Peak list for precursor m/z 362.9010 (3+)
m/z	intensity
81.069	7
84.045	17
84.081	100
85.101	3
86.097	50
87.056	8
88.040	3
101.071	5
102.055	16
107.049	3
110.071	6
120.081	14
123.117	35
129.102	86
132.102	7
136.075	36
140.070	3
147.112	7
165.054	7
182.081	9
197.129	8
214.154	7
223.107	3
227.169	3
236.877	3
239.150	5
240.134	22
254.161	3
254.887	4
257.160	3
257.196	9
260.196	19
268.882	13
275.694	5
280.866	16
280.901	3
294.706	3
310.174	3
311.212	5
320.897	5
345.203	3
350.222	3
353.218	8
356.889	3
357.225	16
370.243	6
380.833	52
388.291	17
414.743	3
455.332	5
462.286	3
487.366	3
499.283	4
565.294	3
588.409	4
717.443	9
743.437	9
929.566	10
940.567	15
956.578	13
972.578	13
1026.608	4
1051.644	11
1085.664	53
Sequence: KQIETVKKL, 0.99
Modified residues: none | Precursor error: +0.3 ppm | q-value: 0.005
Ion assignments: 132.10 (y1); 260.20 (y2); 388.29 (y3); 487.37 (y4); 588.41 (y5); 294.71 (y5++); 717.44 (y6); 257.16 (b2); 370.24 (b3); 499.28 (b4); 350.22 (y6-H2O++); 940.57 (y8-H2O); 239.15 (b2-H2O); 240.13 (b2-NH3); 120.08 (b2-H2O++); 353.22 (b3-NH3); 357.23 (parent-NH3+++); 84.05 (immonium E-H2O); 84.08 (immonium K-NH3); 86.10 (immonium L/I); 101.07 (immonium Q); 102.06 (immonium E)

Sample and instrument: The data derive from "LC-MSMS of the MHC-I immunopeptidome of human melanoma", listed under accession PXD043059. organism=Homo sapiens. Digestion enzyme: none used. Source instrument: orbitrap.